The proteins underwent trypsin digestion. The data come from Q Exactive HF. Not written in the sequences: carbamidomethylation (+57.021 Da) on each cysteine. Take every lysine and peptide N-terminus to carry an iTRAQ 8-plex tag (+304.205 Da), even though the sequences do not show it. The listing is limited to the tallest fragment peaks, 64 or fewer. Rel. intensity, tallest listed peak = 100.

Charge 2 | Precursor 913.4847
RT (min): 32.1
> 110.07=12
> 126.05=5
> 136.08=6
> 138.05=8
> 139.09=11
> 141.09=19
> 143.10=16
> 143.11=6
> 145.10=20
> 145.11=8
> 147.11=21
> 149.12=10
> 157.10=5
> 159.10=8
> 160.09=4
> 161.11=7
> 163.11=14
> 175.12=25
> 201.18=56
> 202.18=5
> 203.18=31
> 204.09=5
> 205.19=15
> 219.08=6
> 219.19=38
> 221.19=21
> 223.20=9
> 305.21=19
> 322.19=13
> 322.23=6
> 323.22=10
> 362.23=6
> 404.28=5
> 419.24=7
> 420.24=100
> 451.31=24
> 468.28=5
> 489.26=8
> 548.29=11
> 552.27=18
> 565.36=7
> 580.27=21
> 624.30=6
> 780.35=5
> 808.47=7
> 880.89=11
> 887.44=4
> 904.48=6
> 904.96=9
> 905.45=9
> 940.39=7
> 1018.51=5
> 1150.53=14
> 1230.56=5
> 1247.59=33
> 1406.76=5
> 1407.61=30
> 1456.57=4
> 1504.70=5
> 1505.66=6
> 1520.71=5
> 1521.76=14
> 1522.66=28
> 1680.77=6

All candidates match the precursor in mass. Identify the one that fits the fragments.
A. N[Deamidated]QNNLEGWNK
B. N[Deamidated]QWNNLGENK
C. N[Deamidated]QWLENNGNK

A

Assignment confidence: high
Matched peaks: 420.24 = b1, 451.31 = y1, 548.29 = b2, 565.36 = y2, 808.47 = y4, 904.48 = p-H2O++, 904.96 = p-NH3++, 1018.51 = b6, 1406.76 = y9